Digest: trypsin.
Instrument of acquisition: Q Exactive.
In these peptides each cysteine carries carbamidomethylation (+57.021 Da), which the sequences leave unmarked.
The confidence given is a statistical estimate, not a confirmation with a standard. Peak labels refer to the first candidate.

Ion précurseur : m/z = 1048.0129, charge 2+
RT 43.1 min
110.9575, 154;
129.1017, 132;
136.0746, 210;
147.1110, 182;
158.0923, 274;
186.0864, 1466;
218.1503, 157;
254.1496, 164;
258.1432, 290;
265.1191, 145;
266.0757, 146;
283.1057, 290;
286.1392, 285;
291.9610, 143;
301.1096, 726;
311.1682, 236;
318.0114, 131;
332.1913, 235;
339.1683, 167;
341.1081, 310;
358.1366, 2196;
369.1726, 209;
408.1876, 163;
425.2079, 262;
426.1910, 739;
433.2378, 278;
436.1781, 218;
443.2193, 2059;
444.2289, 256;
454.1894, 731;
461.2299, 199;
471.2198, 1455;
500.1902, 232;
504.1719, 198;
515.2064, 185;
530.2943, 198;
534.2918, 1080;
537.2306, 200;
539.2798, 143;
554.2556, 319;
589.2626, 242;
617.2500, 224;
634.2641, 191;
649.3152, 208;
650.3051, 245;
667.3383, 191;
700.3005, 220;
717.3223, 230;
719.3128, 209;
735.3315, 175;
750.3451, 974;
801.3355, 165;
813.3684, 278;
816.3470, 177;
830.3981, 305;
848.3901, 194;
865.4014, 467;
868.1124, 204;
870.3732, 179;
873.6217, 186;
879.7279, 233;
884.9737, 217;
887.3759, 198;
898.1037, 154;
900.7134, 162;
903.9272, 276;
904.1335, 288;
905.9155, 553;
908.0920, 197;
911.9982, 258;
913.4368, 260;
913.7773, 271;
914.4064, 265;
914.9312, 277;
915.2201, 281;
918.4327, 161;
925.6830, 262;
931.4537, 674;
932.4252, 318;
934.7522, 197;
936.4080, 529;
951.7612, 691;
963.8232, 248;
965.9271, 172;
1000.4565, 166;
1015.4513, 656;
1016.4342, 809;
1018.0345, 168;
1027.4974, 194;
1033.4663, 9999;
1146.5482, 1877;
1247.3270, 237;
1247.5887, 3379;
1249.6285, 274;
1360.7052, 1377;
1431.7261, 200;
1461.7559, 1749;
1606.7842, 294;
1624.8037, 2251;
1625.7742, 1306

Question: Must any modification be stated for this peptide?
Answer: The answer is no.

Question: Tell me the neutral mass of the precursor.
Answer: The expression (m/z − 1.00728) × 2 evaluates to 2094.011 Da.

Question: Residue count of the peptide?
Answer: Residue count: 20.

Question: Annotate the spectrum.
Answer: y(1)-H2O 129.10; immonium Y 136.07; y(1) 147.11; a(2) 158.09; b(2) 186.09; y(2) 218.15; int YT 265.12; b(3)-H2O 283.11; int DGI 286.14; b(3) 301.11; y(3) 332.19; b(4)-NH3 341.11; b(4) 358.14; y(4) 433.24; b(5)-NH3 454.19; b(5) 471.22; y(5) 534.29; b(6)-NH3 617.25; y(6) 649.32; b(7)-H2O 717.32; b(7) 735.33; b(8)-H2O 830.40; y(8) 865.40; y(9)-H2O 918.43; b(9)-H2O 931.45; b(9)-NH3 932.43; y(10)-H2O 1015.45; y(10)-NH3 1016.43; y(10) 1033.47; y(11) 1146.55; y(12) 1247.59; y(13) 1360.71; y(14) 1461.76; y(15)-H2O 1606.78; y(15) 1624.80

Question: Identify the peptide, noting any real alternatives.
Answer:
  NADGIYTLTLPADTDTTNAK (prob. 99%)

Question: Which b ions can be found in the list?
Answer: b2, b3, b4, b5 and b7.